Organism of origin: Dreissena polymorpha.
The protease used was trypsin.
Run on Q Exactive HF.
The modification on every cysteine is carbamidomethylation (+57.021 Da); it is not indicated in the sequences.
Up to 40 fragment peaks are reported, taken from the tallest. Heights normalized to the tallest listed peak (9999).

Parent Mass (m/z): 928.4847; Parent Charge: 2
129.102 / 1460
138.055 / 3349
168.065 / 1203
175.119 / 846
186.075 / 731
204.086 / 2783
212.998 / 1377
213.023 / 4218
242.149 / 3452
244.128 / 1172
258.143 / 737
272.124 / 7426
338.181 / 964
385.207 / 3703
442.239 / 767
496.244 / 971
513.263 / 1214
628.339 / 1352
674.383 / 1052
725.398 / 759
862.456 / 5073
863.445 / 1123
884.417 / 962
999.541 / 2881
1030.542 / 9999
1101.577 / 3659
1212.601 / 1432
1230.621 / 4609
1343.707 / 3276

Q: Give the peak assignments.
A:
ion	m/z
y4	442.239
y6 +SV	628.339
y8 +PH	862.456
y10 +PA	1030.542
y11 +A	1101.577
y12 +E	1230.621
y13 +I	1343.707
b3 +DGV	272.124
b4 +L	385.207
b5 +Q	513.263
y1-H2O	129.102
y3-NH3	338.181
y12-H2O	1212.601
b5-NH3	496.244
a3	244.128
int(LQ)	242.149
int(VSA)	258.143

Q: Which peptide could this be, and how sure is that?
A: DGVLQIEAPAPHSVSAHK
Confidence: confident